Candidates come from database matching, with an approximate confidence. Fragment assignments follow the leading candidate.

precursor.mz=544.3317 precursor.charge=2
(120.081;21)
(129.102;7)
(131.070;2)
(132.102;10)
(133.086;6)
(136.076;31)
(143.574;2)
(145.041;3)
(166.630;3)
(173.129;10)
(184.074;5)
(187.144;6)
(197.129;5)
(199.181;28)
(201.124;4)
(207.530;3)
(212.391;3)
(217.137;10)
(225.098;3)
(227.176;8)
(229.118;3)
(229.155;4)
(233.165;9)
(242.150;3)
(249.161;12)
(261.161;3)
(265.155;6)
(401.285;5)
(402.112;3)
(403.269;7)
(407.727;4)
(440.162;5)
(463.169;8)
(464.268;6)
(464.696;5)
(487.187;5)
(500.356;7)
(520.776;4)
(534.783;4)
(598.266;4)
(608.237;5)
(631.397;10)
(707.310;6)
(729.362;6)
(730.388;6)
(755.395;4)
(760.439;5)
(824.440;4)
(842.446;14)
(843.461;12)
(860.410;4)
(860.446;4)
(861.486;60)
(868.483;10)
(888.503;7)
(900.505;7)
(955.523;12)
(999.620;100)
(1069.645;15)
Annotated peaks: 132.102 y1, 401.285 y3, 500.356 y4, 631.397 y5, 760.439 y6, 861.486 y7, 227.176 b2, 199.181 a2
Ranked matches:
* LLTEMVLRL, probability 0.99
Mods: none | Calculated monoisotopic mass: 1086.6471 Da | Cleavages seen: 6 of 8 | Species: Homo sapiens

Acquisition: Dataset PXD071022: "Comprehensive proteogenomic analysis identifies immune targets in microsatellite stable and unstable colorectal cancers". Taxonomy: Homo sapiens. Experimental condition: material: primary tumor tissue (colon); clinical group: colorectal adenocarcinoma; extract: HLA class I peptides (W6/32 immunoprecipitation). Digestion enzyme: none used. The experiment used Orbitrap Ascend as its mass spectrometer.